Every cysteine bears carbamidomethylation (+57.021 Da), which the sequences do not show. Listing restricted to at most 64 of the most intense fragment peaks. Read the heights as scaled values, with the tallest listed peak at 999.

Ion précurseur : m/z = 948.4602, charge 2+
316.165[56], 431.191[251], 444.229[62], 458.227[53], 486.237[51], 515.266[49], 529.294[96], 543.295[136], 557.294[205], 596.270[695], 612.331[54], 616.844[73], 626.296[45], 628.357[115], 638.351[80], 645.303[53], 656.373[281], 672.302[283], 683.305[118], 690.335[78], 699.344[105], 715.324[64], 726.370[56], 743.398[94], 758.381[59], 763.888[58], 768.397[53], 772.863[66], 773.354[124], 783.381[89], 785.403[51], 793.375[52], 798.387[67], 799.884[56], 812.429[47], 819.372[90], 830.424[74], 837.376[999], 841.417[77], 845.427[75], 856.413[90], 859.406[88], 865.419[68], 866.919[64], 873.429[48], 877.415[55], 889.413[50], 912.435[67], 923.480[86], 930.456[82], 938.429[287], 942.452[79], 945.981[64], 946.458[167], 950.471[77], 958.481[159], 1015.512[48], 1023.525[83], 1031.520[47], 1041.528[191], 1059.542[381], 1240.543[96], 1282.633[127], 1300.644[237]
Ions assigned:
- y5, 596.270
- y6, 683.305
- y8, 837.376
- y9, 938.429
- y12, 1240.543
- b6, 656.373
- b7, 743.398
- b9, 958.481
- b10, 1059.542
- b13, 1300.644
- y8-H2O, 819.372
- b8-H2O, 812.429
- b10-H2O, 1041.528
- b13-H2O, 1282.633
- int. PFA, 316.165
- int. PFAD, 431.191
Putative peptide: LSGLWVSSQTPGSPFADF, 90%
Modifications: none; Chemical formula: C88H126N20O27; Monoisotopic mass: 1894.9101 Da; Mass error: -2.3 ppm; Bonds covered: 6 of 17; Observed mass: 1894.906 Da; Termini: one end was not made by the enzyme; Order not fixed by the main ion series: L1-V6, S8-Q9, P11-G12, P14-F18

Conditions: For digestion, trypsin was used.